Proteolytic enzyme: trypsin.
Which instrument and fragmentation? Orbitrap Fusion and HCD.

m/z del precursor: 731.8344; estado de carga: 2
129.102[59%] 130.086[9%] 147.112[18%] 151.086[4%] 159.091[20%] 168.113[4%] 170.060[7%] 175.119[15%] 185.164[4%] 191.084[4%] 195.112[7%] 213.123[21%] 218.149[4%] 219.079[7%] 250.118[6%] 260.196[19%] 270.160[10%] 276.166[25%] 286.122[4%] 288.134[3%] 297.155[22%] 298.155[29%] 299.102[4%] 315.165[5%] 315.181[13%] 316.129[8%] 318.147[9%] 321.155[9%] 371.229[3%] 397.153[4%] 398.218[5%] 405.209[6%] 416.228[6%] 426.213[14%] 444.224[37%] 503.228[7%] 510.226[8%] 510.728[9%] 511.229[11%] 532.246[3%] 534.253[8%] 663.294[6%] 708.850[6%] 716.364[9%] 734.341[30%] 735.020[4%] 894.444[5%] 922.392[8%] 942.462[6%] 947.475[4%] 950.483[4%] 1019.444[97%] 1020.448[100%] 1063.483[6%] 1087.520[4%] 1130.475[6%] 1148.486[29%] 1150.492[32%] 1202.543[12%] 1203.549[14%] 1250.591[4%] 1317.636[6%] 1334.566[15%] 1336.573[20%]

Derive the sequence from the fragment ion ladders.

The neutral mass calculated from the precursor m/z 731.8344 and charge 2+ is 1461.654 Da.

We read the y series from the C-terminus, starting from water plus a proton (19.018):
y1 175.119: +156.101 = R
y2 276.166: +101.047 = T
y3 405.209: +129.043 = E
y4 534.253: +129.044 = E
y5 663.294: +129.041 = E
y? 922.392: +259.098 = a gap consistent with C(+57.02) + V, or M + Q
y? 1019.444: +97.052 = P
y? 1148.486: +129.042 = E
y? 1334.566: +186.080 = W
Step from the final y ion to the whole peptide (MH+): 128.10 = K

In the b series, reading runs from the N-terminus and begins at a proton (1.007):
b2 315.181: +314.174 = a gap consistent with K + W
b3 444.224: +129.043 = E

What the steps support is KWEP[gap 259.098]EEETR; they leave the rest open.

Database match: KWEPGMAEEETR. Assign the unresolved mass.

GMA accounts for the 259.098 gap (calc. 259.099).
The whole peptide comes to 1461.656 Da, against 1461.654 measured.

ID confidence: 0.99
Labelled peaks:
* 175.119 = y1 +R
* 276.166 = y2 +T
* 405.209 = y3 +E
* 534.253 = y4 +E
* 663.294 = y5 +E
* 922.392 = y8 +GMA
* 1019.444 = y9 +P
* 510.226 = y9²⁺
* 1148.486 = y10 +E
* 1334.566 = y11 +W
* 315.181 = b2 +KW
* 444.224 = b3 +E
* 1130.475 = y10-H2O
* 298.155 = b2-NH3
* 426.213 = b3-H2O
* 416.228 = a3
* 286.122 = int PGM
* 288.134 = int WE-CO
* 316.129 = int WE
* 159.091 = imm W
* 510.728 = y9²⁺ isotope
* 511.229 = y9²⁺ 2nd isotope
* 1020.448 = y9 isotope